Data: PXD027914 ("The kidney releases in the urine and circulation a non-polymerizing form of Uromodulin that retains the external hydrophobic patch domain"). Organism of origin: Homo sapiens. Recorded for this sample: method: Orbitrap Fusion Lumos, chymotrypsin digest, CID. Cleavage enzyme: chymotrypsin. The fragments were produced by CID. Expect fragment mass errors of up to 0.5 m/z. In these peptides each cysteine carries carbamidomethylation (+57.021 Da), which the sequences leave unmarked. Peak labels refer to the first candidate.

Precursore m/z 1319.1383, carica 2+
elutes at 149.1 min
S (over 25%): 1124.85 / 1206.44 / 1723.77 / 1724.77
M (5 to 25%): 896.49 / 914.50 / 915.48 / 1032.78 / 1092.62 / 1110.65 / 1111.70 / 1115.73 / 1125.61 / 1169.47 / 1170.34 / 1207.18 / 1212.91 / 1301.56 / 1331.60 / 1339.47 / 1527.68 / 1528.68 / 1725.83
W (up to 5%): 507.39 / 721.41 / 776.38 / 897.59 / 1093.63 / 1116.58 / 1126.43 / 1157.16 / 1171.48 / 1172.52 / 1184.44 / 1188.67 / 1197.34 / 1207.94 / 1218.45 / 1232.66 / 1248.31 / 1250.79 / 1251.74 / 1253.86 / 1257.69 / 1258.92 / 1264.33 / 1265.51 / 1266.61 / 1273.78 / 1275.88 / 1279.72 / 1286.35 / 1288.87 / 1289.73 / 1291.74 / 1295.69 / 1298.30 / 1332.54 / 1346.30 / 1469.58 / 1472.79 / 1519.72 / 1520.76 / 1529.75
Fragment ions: 1184.44 y10 | 1331.60 y11 +F | 1527.68 y13 +PV | 1723.77 y15 +PV | 1124.85 y21^2 | 1206.44 y22^2 +Y | 914.50 b9 | 1110.65 b11 +PV | 896.49 b9-H2O | 1092.62 b11-H2O | 1288.87 b13-H2O | 897.59 b9-H2O 13C | 915.48 b9 13C | 1111.70 b11 13C | 1332.54 y11 13C | 1528.68 y13 13C | 1724.77 y15 13C
Peptide: LIYPSGPSVPVPVFCDMTTEGGKW
Estimated confidence: strong
Mods: only the fixed ones | Precursor mass error: -1.3 ppm | Share of listed intensity explained: 63% | Backbone bonds with an ion: 6 of 23 | Protein match: Microfibril-associated glycoprotein 4 (MFAP4, P55083) | Protein positions: 56-79